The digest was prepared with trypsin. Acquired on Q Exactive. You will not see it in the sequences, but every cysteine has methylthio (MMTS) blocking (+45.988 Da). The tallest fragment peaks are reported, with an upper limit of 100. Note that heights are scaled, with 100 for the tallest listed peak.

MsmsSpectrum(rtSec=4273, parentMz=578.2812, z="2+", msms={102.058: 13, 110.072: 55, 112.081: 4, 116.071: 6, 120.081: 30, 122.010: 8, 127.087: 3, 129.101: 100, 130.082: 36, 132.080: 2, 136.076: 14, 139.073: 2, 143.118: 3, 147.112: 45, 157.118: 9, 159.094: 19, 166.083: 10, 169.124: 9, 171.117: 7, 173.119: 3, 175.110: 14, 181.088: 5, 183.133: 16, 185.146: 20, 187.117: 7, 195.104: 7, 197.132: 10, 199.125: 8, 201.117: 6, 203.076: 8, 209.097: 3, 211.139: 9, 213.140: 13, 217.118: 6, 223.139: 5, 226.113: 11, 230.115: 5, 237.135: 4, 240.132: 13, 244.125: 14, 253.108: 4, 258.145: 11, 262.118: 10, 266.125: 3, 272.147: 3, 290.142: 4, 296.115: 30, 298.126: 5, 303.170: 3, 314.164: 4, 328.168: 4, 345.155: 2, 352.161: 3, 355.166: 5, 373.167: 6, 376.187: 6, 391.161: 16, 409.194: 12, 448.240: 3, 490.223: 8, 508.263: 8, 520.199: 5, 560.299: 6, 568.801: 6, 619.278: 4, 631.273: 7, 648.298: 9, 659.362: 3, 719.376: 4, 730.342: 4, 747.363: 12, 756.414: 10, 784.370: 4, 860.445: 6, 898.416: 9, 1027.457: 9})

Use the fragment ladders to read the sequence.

Neutral precursor mass: 1154.548 Da, from m/z 578.2812 at charge 2+.

The y ladder begins at 19.018 (water plus a proton) and is read from the C-terminus:
y1 147.112: +128.094 = K
y2 296.115: +149.003 = C(+45.99)
y3 409.194: +113.079 = L/I
y4 508.263: +99.069 = V
y6 784.370: +276.107 = possibly E + F
y7 898.416: +114.046 = N
y8 1027.457: +129.041 = E
Remainder from the last y ion to MH+: 128.10 = K

The b series goes from the N-terminus, and its starting value is a proton (1.007):
b2 258.145: +257.138 = possibly E + K, or R + T
b? 648.298: +390.153 = a gap that this step does not resolve
b? 747.363: +99.065 = V
b? 860.445: +113.082 = L/I
Gap from the last b ion to MH+ - H2O: 277.10 = possibly C(+45.99) + K, or N + Y

The steps fix KEN{276.107}VLCK, where a mass stands for residues that they leave open. Read L as L or I.

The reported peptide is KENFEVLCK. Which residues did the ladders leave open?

- FE: calculated 276.111, observed 276.107
Calculated mass 1154.546 Da; observed 1154.548 Da.

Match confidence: very high, 99%
Assignments:
* 129.101 = y1-H2O
* 147.112 = y1
* 296.115 = y2
* 120.081 = imm F
* 391.161 = int ENF
* 240.132 = b2-H2O
* 409.194 = y3
* 747.363 = b6
* 258.145 = b2
* 1027.457 = y8
* 648.298 = b5
* 898.416 = y7
* 508.263 = y4
* 631.273 = b5-NH3
* 376.187 = int FEV
* 860.445 = b7
* 520.199 = int ENFE
* 355.166 = b3-NH3
* 784.370 = y6
* 730.342 = b6-NH3
* 719.376 = a6